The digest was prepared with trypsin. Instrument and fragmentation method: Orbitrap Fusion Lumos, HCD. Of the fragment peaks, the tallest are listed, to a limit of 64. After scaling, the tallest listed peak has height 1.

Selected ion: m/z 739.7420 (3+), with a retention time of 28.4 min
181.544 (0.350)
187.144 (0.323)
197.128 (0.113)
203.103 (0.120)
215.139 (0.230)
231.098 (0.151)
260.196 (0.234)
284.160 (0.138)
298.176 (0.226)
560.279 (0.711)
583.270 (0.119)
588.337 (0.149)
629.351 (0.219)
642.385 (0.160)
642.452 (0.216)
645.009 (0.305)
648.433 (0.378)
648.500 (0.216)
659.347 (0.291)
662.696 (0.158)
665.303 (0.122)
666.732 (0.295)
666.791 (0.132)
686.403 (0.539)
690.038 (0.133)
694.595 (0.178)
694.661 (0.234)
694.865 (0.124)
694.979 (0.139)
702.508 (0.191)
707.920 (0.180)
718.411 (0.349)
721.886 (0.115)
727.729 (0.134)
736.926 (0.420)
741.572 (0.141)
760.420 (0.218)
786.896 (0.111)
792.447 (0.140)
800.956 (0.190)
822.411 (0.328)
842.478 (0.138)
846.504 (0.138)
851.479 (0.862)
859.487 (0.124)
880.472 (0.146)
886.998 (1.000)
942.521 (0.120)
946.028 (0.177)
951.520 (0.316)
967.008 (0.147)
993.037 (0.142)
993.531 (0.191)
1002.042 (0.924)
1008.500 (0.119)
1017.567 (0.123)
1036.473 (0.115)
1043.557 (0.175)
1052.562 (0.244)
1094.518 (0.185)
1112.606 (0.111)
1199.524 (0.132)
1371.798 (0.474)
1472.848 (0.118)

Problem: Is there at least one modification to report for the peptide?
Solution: No modification to report.

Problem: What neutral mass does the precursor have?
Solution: It comes to 2216.204 Da, via (m/z − 1.00728) × 3.

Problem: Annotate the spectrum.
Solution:
260.196 y2
718.411 y6
846.504 y7
588.337 y10²⁺
1371.798 y12
686.403 y12²⁺
1472.848 y13
736.926 y13²⁺
800.956 y14²⁺
851.479 y15²⁺
886.998 y16²⁺
951.520 y17²⁺
1002.042 y18²⁺
1052.562 y19²⁺
215.139 b2
792.447 y14-NH3²⁺
842.478 y15-H2O²⁺
942.521 y17-H2O²⁺
993.037 y18-H2O²⁺
993.531 y18-NH3²⁺
1043.557 y19-H2O²⁺
197.128 b2-H2O
298.176 b3-H2O
187.144 a2
203.103 internal TT
231.098 internal TE
284.160 internal PVS

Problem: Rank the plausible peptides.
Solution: LTTEATQTPVSNKKPVFDLK [0.99]

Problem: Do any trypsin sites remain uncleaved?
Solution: 1 in total, after K13.